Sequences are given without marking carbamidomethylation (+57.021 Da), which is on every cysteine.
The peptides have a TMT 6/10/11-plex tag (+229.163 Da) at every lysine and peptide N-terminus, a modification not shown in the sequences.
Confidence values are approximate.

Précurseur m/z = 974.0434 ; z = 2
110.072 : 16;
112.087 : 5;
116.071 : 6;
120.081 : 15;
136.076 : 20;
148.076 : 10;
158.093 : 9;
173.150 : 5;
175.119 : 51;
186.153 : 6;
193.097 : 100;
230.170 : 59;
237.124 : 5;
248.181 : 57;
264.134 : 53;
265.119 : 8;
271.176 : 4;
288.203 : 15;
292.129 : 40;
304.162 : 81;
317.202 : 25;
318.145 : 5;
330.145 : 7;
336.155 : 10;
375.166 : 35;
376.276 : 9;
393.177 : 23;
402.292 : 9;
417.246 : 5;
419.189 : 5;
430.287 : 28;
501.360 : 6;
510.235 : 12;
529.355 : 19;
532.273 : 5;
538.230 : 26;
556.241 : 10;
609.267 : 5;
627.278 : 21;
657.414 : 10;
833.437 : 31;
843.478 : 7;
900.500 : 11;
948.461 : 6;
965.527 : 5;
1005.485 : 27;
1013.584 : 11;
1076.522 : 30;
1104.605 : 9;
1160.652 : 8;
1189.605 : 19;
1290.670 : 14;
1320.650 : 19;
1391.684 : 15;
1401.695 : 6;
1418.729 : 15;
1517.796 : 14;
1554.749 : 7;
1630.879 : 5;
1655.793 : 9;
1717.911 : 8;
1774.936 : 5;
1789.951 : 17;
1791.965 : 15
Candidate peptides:
- SLVQGEGLFLQEELR, near certain
Molecular formula: C84[13C]4H144N21[15N]O27
Monoisotopic mass: 1946.0676 Da
Precursor error: +2.4 ppm
Explained intensity: 32%
Bond coverage: 11 of 14
Neutral mass: 1946.072 Da
Labelled peaks:
mz,ion
175.119,y1
288.203,y2
417.246,y3
1104.605,y9
1290.670,y11
1418.729,y12
1517.796,y13
1630.879,y14
317.202,b1
430.287,b2
529.355,b3
657.414,b4
843.478,b6
900.500,b7
1013.584,b8
1160.652,b9
158.093,y1-NH3
271.176,y2-NH3
1401.695,y12-NH3
402.292,a2
501.360,a3
965.527,p-NH3^2
112.087,imm R-NH3
120.081,imm F
230.170,intact tag

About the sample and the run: This one is from Synechococcus elongatus PCC 7942 = FACHB-805. The proteins had been digested by trypsin.